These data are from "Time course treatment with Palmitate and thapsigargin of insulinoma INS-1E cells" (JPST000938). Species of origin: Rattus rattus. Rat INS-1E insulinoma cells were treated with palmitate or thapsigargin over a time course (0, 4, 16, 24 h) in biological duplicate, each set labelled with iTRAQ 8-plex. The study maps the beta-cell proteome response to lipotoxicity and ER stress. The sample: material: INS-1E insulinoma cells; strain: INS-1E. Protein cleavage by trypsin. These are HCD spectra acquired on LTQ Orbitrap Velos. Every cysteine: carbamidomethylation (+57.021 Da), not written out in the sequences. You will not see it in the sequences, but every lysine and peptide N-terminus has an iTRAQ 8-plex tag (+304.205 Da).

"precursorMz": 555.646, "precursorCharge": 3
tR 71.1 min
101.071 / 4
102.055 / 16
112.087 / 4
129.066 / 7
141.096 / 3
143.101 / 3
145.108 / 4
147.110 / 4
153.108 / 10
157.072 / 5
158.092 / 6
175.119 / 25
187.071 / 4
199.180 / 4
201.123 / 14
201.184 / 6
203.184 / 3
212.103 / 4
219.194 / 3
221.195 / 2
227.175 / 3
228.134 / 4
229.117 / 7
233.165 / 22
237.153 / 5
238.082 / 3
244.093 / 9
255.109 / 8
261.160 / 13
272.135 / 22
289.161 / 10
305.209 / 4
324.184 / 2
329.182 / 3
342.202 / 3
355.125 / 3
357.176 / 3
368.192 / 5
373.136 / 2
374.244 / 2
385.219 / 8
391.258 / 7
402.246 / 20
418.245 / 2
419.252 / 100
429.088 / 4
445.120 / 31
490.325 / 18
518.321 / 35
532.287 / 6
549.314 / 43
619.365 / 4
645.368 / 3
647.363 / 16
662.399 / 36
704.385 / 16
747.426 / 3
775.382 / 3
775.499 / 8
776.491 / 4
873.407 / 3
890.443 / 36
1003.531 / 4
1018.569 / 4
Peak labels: 175.119 (y(1)); 289.161 (y(2)); 402.246 (y(3)); 549.314 (y(4)); 662.399 (y(5)); 1018.569 (y(9)); 419.252 (b(1)); 518.321 (b(2)); 647.363 (b(3)); 704.385 (b(4)); 890.443 (b(6)); 1003.531 (b(7)); 158.092 (y(1)-NH3); 272.135 (y(2)-NH3); 385.219 (y(3)-NH3); 532.287 (y(4)-NH3); 645.368 (y(5)-NH3); 391.258 (a(1)); 490.325 (a(2)); 619.365 (a(3)); 101.071 (internal GA-CO); 129.066 (internal GA); 187.071 (internal EG); 199.180 (internal IL-CO); 201.123 (internal VE-CO); 227.175 (internal IL); 228.134 (internal LN); 229.117 (internal VE); 233.165 (internal LF-CO); 244.093 (internal GAD); 261.160 (internal LF); 342.202 (internal DIL); 357.176 (internal VEGA); 373.136 (internal EGAD); 374.244 (internal ILF); 102.055 (immonium E); 112.087 (immonium R-NH3); 305.209 (whole tag)
ID: NVEGADILFLNR
How sure: secure, 99%
Molecular formula: C67[13C]7H121N20[15N]O22; Theoretical neutral mass: 1663.9200 Da; Intensity explained: 80%; Cleavages seen: 10 of 11; Source protein: Chromodomain helicase DNA binding protein 9 (Chd9, A0A0G2JXQ2); Protein positions: 2439-2450; Neutral mass: 1663.916 Da